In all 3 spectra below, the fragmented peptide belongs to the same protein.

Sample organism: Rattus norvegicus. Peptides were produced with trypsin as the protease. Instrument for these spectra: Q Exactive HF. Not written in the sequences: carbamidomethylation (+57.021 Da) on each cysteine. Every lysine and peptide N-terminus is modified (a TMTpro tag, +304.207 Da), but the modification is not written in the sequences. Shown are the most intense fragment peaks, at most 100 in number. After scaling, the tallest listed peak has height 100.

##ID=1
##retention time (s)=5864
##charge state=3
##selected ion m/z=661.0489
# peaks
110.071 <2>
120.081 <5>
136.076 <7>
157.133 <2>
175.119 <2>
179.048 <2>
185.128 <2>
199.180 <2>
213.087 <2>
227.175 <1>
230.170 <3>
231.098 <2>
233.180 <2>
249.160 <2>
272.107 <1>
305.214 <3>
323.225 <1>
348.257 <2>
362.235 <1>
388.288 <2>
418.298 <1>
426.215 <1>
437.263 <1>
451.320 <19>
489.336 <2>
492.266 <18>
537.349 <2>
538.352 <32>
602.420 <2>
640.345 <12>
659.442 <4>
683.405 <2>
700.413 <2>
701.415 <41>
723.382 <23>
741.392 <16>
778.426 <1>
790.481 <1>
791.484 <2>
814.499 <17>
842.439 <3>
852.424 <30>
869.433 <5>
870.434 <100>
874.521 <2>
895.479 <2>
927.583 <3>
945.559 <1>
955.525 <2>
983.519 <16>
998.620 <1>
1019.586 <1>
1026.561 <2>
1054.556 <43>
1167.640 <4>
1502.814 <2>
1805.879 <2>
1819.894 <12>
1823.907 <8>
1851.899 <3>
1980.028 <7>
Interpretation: GMFTELAILYSK - 99%
Peak assignments:
- imm F, 120.081
- imm Y, 136.076
- internal-LA-CO, 157.133
- internal-LA, 185.128
- internal-IL-CO, 199.180
- internal-TE-H2O, 213.087
- internal-IL, 227.175
- internal-TE, 231.098
- cleaved tag, 305.214
- b1, 362.235
- y1, 451.320
- y2, 538.352
- b3, 640.345
- y3-H2O, 683.405
- y3, 701.415
- b4-H2O, 723.382
- b4, 741.392
- y4, 814.499
- a5, 842.439
- b5-H2O, 852.424
- b5, 870.434
- y5, 927.583
- a6, 955.525
- b6, 983.519
- y6, 998.620
- a7, 1026.561
- b7, 1054.556
- b8, 1167.640

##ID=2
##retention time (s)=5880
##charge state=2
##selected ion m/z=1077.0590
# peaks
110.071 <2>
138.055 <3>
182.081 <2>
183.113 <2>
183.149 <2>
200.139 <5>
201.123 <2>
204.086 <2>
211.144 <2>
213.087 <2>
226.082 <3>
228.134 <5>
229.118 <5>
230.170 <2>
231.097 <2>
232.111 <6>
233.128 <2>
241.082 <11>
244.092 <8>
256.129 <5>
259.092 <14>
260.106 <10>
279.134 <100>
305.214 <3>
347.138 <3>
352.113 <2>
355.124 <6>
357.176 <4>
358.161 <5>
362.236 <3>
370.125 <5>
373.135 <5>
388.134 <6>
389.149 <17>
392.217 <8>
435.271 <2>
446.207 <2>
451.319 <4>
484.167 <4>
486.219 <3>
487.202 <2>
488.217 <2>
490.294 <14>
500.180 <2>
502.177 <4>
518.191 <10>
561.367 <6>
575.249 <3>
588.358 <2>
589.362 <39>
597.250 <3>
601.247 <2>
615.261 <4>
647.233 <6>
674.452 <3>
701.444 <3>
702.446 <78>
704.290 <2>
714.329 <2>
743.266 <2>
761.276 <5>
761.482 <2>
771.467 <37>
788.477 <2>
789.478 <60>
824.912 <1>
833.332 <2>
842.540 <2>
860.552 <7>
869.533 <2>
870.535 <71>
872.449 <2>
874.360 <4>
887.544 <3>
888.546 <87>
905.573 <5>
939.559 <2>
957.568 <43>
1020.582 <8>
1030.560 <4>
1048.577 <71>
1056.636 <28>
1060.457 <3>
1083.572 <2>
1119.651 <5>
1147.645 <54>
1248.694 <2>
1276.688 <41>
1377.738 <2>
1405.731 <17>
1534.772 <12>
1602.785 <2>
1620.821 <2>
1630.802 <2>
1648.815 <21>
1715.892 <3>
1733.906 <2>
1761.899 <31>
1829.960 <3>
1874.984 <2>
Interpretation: GQVLSVCVEEENIIPY - 99%
Peak assignments:
- y1, 182.081
- internal-LS-H2O, 183.113
- internal-IP-CO, 183.149
- internal-QV-CO, 200.139
- internal-LS, 201.123
- internal-IP, 211.144
- internal-EN-H2O, 226.082
- internal-QV, 228.134
- internal-VE, 229.118
- internal-EE-CO, 231.097
- internal-VC-CO, 232.111
- internal-EE-H2O, 241.082
- internal-EN, 244.092
- internal-EE, 259.092
- internal-VC, 260.106
- y2, 279.134
- cleaved tag, 305.214
- internal-SVC, 347.138
- internal-EEN-H2O, 355.124
- internal-ENI, 357.176
- internal-VEE, 358.161
- b1, 362.236
- internal-EEE-H2O, 370.125
- internal-EEN, 373.135
- internal-EEE, 388.134
- internal-CVE, 389.149
- y3, 392.217
- internal-SVCV, 446.207
- internal-EENI, 486.219
- internal-VEEE, 487.202
- internal-VCVE, 488.217
- b2, 490.294
- internal-EEEN, 502.177
- internal-CVEE, 518.191
- a3, 561.367
- b3, 589.362
- a4, 674.452
- b4, 702.446
- a5, 761.482
- b5-H2O, 771.467
- b5, 789.478
- a6, 860.552
- b6-H2O, 870.535
- b6, 888.546
- a7, 1020.582
- b7-H2O, 1030.560
- b7, 1048.577
- a8, 1119.651
- b8, 1147.645
- a9, 1248.694
- b9, 1276.688
- a10, 1377.738
- b10, 1405.731
- b11, 1534.772
- a12, 1620.821
- b12-H2O, 1630.802
- b12, 1648.815
- a13, 1733.906
- b13, 1761.899
- b14, 1874.984

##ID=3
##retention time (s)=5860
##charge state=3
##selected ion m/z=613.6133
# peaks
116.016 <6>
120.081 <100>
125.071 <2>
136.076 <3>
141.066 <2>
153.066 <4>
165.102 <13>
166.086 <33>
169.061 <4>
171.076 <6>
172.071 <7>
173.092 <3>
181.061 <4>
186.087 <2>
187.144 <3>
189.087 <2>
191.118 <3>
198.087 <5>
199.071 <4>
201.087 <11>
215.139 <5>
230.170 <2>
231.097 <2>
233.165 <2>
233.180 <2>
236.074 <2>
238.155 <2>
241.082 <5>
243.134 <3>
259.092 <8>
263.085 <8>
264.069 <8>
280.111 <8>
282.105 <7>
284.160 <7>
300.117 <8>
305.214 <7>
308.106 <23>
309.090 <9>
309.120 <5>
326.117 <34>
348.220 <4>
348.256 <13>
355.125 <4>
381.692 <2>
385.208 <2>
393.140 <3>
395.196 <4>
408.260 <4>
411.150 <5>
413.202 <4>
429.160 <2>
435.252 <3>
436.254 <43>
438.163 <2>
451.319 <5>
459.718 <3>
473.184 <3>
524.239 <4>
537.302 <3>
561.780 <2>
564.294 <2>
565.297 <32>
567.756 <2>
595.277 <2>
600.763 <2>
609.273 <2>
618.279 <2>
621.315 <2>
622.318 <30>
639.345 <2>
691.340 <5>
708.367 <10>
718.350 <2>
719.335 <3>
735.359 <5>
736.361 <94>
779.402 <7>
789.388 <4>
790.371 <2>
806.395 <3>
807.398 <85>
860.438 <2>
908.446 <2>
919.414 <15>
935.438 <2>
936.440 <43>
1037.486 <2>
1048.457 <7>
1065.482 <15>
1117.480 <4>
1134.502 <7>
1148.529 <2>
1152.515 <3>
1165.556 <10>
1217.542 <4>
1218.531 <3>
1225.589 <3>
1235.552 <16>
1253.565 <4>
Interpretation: MEGNAEESTLFCF - 99%
Peak assignments:
- imm F, 120.081
- y1, 166.086
- internal-ST-H2O, 171.076
- internal-GN, 172.071
- internal-AE-CO, 173.092
- internal-NA, 186.087
- internal-TL-CO, 187.144
- internal-ST, 189.087
- internal-AE, 201.087
- internal-TL, 215.139
- internal-EE-CO, 231.097
- internal-EE-H2O, 241.082
- internal-EE, 259.092
- cleaved tag, 305.214
- y2-H2O, 308.106
- y2, 326.117
- a1, 408.260
- b1, 436.254
- y3, 473.184
- a2, 537.302
- b2, 565.297
- b3, 622.318
- a4, 708.367
- b4-H2O, 718.350
- b4-NH3, 719.335
- b4, 736.361
- a5, 779.402
- b5-H2O, 789.388
- b5-NH3, 790.371
- b5, 807.398
- a6, 908.446
- b6-NH3, 919.414
- b6, 936.440
- a7, 1037.486
- b7-NH3, 1048.457
- b7, 1065.482
- b8-H2O, 1134.502
- b8, 1152.515
- b9-H2O, 1235.552
- b9, 1253.565

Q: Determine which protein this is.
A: Clathrin heavy chain 1 (Cltc, P11442).